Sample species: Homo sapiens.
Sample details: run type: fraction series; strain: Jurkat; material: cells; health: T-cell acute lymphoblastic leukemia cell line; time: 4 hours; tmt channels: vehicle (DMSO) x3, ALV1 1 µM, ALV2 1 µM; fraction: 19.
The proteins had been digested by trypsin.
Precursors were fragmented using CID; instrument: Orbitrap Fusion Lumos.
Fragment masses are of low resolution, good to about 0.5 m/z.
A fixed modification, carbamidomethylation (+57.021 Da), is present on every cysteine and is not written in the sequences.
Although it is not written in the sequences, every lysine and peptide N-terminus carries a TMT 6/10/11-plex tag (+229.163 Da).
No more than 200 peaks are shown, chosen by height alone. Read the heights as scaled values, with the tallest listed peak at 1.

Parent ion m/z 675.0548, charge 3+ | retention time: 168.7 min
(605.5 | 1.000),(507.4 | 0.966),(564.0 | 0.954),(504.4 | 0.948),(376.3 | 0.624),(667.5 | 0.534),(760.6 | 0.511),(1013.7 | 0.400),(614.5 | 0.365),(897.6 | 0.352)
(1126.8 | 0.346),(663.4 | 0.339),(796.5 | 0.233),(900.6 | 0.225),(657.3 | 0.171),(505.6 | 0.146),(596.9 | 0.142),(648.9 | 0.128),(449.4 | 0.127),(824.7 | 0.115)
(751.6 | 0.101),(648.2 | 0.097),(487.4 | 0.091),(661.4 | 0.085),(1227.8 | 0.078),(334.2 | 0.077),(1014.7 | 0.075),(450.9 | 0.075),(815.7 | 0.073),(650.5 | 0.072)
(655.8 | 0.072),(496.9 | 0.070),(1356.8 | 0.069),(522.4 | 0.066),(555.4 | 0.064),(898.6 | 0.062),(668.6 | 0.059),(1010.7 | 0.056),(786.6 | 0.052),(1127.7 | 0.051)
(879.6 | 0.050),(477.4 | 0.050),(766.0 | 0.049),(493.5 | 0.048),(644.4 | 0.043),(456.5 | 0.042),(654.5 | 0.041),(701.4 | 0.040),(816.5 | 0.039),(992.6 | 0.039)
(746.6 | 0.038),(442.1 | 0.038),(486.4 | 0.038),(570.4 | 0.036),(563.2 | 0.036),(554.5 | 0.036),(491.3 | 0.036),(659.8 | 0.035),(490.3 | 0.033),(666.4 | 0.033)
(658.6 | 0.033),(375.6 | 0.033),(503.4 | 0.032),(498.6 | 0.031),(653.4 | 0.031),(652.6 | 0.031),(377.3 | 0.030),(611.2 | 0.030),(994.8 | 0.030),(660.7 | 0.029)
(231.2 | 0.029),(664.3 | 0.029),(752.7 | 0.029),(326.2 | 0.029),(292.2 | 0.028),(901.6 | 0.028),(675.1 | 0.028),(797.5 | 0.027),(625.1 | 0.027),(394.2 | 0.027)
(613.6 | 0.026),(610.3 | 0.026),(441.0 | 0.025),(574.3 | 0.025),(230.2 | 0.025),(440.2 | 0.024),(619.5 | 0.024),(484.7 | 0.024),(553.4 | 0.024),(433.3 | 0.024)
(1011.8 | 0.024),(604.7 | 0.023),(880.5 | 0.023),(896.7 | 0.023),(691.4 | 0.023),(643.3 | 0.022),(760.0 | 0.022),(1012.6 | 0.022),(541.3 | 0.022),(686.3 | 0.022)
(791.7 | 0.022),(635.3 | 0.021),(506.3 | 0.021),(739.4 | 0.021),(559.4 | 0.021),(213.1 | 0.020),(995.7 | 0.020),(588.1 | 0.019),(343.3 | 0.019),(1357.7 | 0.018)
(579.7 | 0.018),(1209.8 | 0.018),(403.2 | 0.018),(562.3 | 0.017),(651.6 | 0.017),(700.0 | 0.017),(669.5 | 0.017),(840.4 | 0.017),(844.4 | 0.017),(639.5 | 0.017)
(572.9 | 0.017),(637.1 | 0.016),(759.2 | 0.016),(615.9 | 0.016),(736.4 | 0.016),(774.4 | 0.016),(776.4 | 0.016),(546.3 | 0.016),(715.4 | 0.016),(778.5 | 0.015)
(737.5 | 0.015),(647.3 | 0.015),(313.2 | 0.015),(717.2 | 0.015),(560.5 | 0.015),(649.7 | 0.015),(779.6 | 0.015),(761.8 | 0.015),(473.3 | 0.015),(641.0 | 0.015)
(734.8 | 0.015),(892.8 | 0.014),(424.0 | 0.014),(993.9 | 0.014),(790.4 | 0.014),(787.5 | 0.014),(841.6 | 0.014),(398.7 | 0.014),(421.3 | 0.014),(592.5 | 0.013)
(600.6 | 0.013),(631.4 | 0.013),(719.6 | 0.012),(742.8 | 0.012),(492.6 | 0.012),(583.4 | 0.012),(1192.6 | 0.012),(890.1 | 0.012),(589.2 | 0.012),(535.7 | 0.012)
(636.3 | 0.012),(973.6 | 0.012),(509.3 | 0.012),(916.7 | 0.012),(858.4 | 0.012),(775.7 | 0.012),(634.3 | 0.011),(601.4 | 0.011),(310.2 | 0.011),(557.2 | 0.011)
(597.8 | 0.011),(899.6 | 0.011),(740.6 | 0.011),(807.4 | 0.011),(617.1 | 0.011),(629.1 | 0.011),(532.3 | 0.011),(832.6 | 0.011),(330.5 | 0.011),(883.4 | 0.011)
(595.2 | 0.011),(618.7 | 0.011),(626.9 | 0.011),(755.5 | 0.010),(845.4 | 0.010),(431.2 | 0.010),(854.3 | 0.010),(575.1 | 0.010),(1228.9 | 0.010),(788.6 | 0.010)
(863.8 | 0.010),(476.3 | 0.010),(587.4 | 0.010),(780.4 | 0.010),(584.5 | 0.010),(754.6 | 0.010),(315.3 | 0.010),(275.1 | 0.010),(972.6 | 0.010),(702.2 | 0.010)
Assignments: y1 = 376.3 | y2 = 504.4 | y3 = 667.5 | y4 = 796.5 | y5 = 897.6 | y5++ = 449.4 | y6 = 1010.7 | y8++ = 619.5 | b2 = 456.5 | b3 = 570.4 | b5 = 786.6 | b6 = 900.6 | b7 = 1013.7 | b7++ = 507.4 | b8 = 1126.8 | b8++ = 564.0 | b9 = 1227.8 | b9++ = 614.5 | b10 = 1356.8 | b11++ = 760.6 | b12++ = 824.7 | y2-NH3 = 487.4 | y5-H2O = 879.6 | b4-NH3 = 654.5 | b9-H2O++ = 605.5 | b11-H2O++ = 751.6 | y1 isotope = 377.3 | y3 isotope = 668.6 | b5 isotope = 787.5 | y4 isotope = 797.5 | y5 isotope = 898.6 | b6 isotope = 901.6 | y6 isotope = 1011.8 | b7 isotope = 1014.7 | b8 isotope = 1127.7 | b9 isotope = 1228.9 | b10 isotope = 1357.7
Possible sequences:
1. IINTDNLLTEYQK [0.99]
Molecular formula: C85[13C]8H153N19[15N]2O28
Calculated mass: 2022.1403 Da
Share of listed intensity explained: 66%
Backbone bonds with an ion: 10 of 12
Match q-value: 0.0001
Precursor neutral mass: 2022.143 Da
Order not shown by the fragments: I1-I2, T4-D5